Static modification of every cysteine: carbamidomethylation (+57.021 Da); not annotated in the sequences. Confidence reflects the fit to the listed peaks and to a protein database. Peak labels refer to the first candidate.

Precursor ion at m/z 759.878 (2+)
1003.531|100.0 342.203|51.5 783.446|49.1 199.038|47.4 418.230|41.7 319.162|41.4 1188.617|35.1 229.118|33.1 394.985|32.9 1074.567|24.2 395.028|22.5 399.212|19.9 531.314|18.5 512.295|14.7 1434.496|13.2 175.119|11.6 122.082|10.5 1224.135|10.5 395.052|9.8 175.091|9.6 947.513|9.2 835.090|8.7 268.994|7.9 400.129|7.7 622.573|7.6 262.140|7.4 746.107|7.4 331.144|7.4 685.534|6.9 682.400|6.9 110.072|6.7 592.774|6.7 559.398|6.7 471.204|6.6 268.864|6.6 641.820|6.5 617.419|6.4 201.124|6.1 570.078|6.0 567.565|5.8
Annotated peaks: 175.119: y1 +R; 399.212: y3 +SH; 512.295: y4 +I; 682.400: y6 +AV; 783.446: y7 +T; 1003.531: y9 +GY; 1074.567: y10 +A; 1188.617: y11 +N; 331.144: b3 +MAQ; 175.091: a2; 110.072: imm. H
Candidates, best first:
1) MAQNAGYTAVISHR (confidence 99%)
Elemental formula: C64H103N21O20S
Explained intensity: 39%
Order not shown by the fragments: M1-Q3, G6-Y7, A9-V10, S12-H13

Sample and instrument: The digest was prepared with trypsin. Instrument | Q Exactive.